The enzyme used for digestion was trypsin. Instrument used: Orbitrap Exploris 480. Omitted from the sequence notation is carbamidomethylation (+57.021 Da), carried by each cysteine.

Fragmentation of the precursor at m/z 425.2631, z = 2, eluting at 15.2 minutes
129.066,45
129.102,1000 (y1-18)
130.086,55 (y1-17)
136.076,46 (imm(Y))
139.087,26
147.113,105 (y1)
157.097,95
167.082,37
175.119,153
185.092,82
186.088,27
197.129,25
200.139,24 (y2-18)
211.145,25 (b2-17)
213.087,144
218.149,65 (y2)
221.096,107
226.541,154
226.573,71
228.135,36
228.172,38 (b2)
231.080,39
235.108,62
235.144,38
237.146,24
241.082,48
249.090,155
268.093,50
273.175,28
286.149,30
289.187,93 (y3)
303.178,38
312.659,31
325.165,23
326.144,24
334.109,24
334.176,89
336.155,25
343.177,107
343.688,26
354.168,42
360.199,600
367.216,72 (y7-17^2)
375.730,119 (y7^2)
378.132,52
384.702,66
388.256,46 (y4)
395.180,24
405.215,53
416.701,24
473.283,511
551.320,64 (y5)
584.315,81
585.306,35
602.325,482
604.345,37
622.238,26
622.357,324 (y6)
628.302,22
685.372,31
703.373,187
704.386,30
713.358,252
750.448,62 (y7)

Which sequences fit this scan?
1. VKAYVAAK [high]
Looks chimeric with: M(+15.99)TEIGQR/2 at m/z 425.71, with y1 175.12, b2 249.09, y2 303.18, y3 360.20, b3 378.13, y4 473.28, y5 602.33, y6 703.37